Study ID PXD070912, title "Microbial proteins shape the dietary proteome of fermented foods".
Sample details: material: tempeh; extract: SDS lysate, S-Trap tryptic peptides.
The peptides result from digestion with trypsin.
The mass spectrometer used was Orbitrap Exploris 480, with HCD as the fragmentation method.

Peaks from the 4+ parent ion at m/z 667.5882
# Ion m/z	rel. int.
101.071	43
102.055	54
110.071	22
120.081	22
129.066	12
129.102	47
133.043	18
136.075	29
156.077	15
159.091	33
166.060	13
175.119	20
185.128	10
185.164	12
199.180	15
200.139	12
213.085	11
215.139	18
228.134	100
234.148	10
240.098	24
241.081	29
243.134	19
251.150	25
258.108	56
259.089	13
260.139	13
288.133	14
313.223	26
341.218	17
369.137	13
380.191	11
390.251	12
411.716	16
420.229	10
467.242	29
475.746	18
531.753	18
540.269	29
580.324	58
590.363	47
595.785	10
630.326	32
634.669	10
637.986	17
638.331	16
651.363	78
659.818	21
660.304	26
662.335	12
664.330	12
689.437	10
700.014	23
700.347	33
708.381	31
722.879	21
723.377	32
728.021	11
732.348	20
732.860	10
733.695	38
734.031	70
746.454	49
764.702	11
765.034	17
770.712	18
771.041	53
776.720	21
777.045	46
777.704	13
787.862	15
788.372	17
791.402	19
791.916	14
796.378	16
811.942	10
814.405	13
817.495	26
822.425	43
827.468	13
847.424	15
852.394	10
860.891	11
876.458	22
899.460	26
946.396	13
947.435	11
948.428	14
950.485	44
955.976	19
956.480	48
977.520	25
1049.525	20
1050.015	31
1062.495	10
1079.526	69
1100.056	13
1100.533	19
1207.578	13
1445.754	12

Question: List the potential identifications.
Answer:
- GGLIETWNSQHPELQC[Carbamidomethyl]AGVTVSKR (confidence 99%)

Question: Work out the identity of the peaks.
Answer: 175.119 is y1, 390.251 is y3, 590.363 is y5, 689.437 is y6, 746.454 is y7, 817.495 is y8, 977.520 is y9, 722.879 is y13++, 791.402 is y14++, 955.976 is y17++, 228.134 is b3, 341.218 is b4, 200.139 is a3, 313.223 is a4, 101.071 is immonium Q, 102.055 is immonium E, 110.071 is immonium H, 133.043 is immonium C(cam), 159.091 is immonium W, 723.377 is y13++ isotope